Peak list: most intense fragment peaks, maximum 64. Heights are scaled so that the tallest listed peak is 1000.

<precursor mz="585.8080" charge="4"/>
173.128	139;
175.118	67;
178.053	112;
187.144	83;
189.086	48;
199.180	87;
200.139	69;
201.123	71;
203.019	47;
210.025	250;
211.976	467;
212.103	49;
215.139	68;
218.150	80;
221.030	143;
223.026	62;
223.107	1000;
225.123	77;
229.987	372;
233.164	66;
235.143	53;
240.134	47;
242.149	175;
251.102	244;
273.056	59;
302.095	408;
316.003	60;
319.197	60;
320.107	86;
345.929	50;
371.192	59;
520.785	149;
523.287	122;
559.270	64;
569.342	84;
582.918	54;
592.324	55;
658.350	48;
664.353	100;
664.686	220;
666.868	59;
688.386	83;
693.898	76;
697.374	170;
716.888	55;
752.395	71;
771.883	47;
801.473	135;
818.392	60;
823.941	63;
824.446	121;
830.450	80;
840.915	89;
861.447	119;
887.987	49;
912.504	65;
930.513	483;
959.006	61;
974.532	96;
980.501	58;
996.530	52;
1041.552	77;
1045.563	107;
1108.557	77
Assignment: SYVSEKDVTSAKALYEHLTAK
How sure: 99%
Modified residues: none
Molecular formula: C104H166N26O35
Theoretical neutral mass: 2339.2009 Da
Explained intensity: 36%
Species: Homo sapiens
Peak annotations:
200.139,y(2)-H2O
201.123,y(2)-NH3
218.150,y(2)
223.107,a(2)
251.102,b(2)
319.197,y(3)
523.287,y(9)^2+
569.342,y(5)
592.324,y(16)^3+
664.353,y(18)^3+
664.686,y(18)^3+ isotope
697.374,y(19)^3+
716.888,y(13)^2+
823.941,y(15)^2+
824.446,y(15)^2+ isotope
861.447,y(7)
887.987,y(16)^2+
974.532,y(8)
1045.563,y(9)

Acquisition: Organisms in this study: Homo sapiens and Mus musculus. Peptides were produced with trypsin as the protease. Acquisition instrument: Q Exactive.